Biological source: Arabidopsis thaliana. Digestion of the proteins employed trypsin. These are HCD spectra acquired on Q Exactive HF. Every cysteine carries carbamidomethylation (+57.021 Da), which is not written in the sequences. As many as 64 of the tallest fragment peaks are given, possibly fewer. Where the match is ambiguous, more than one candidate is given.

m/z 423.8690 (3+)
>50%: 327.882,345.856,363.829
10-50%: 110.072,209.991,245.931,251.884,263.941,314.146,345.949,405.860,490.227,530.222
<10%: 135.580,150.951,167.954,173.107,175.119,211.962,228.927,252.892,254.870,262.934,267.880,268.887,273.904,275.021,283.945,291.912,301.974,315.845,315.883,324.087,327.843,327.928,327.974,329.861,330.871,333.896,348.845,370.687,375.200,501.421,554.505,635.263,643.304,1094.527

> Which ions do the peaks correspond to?
imm. H: 110.07
y1: 175.12
y5^2: 314.15
y6^2: 370.69
y3: 375.20
y4: 490.23
b4: 530.22
b5: 643.30

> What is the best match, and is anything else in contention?
REEDLHDAER
Reliability: 90%